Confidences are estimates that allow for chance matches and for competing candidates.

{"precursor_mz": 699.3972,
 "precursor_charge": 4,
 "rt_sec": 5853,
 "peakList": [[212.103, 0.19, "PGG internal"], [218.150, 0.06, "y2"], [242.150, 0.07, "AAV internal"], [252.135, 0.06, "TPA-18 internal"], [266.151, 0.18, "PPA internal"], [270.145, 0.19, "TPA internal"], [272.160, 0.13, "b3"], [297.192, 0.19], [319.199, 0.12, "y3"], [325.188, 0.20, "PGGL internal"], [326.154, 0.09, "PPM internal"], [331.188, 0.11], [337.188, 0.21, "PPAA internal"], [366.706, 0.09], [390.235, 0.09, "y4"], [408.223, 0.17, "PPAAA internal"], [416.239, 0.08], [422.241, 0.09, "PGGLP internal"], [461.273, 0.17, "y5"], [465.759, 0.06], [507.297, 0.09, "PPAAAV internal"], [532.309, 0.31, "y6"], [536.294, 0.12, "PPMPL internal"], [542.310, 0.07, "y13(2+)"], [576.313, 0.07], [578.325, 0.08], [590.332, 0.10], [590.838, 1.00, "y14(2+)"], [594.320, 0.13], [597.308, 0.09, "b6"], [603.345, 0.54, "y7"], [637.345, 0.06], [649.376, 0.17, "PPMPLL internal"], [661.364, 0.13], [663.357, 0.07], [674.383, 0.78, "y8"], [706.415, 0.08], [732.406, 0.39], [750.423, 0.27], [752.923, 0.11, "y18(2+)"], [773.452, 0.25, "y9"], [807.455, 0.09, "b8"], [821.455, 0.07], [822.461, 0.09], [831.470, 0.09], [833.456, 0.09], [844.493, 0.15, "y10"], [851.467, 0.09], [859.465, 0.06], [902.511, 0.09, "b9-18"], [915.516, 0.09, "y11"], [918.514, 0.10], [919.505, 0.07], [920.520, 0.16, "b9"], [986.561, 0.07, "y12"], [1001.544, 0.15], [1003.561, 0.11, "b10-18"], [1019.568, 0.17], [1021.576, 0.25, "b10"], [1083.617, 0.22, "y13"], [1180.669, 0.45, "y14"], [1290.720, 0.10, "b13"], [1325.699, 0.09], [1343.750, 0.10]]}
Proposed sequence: AVTPPMPLLTPATPGGLPPAAAVAAAAATAK (very high, 99%)
Modified residues: none; Elemental formula: C127H212N32O36S; Mass error: +4.8 ppm; Share of listed intensity explained: 70%; Bonds covered: 19 of 30; Protein's organism: Homo sapiens; Observed mass: 2793.560 Da

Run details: Derived from Homo sapiens. The sample: material: cells; extract: anti-Flag immunoprecipitation. The digesting enzyme was trypsin. MS2 spectra: HCD, acquired on Q Exactive HF.